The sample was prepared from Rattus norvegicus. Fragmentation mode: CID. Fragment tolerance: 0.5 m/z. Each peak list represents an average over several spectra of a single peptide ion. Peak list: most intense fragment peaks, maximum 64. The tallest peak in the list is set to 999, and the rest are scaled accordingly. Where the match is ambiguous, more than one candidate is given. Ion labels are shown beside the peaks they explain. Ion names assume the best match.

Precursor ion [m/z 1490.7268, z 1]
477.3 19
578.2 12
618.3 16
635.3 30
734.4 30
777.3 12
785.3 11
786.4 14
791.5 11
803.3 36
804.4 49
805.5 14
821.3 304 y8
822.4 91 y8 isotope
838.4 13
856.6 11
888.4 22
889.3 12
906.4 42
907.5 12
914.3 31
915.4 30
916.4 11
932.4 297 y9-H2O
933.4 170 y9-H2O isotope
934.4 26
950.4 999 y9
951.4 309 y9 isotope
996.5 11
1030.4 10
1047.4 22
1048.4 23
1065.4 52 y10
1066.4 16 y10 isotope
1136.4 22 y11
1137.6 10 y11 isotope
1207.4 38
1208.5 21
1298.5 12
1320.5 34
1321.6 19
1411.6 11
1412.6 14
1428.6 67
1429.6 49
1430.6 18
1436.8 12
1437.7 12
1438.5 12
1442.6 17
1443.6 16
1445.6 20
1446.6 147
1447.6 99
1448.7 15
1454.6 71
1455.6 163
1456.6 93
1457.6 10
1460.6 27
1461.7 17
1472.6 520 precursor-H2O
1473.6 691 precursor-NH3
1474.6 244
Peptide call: GILAADESVGTMGNR
ID confidence: 99%
Elemental formula: C60H103N19O23S
Theoretical neutral mass: 1489.7195 Da
Protein match: Fructose-bisphosphate aldolase B (Aldob, P00884)
Position in protein: 29-43
Organism: Rattus norvegicus
Order taken from the database: G1-A4, S8-R15